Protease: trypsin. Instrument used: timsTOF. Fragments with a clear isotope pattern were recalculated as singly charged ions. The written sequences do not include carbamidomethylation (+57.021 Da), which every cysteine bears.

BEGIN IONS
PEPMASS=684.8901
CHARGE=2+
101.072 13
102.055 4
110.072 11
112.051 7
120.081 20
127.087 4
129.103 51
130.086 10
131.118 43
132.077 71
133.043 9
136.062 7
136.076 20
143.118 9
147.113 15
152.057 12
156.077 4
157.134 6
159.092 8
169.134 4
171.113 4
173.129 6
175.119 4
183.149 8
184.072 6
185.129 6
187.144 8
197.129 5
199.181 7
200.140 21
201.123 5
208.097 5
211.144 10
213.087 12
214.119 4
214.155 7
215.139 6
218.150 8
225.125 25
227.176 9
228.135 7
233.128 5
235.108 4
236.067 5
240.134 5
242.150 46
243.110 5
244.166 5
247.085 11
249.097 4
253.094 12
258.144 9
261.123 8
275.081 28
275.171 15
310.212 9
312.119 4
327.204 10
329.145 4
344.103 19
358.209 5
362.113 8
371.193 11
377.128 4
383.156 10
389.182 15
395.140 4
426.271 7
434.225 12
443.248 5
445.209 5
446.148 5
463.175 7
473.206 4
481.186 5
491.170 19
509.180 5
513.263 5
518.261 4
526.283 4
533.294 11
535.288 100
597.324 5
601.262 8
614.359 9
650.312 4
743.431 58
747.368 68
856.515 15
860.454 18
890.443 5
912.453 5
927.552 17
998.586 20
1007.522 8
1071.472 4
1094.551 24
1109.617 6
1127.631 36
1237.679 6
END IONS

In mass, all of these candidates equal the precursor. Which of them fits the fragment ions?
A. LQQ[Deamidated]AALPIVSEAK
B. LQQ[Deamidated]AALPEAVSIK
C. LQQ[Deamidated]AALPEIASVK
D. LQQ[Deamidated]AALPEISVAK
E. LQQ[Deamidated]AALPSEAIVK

A. Ion types: b and y; matched: 12 for A, 9 for B, 9 for C, 10 for D and 9 for E.

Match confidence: 99%
Fragment matches: Q immonium at 101.072, E immonium at 102.055, y1-H2O at 129.103, y1-NH3 at 130.086, y1 at 147.113, y2-H2O at 200.140, y2-NH3 at 201.123, a2 at 214.155, y2 at 218.150, b2-NH3 at 225.125, b2 at 242.150, internal PIV at 310.212, internal QQ[Deamidated]A at 329.145, b3 at 371.193, y4 at 434.225, b5 at 513.263, y5 at 533.294, internal PIVSEA at 597.324, y7 at 743.431, y8 at 856.515, y9 at 927.552, y10 at 998.586, y11-H2O at 1109.617, y11 at 1127.631, y12-H2O at 1237.679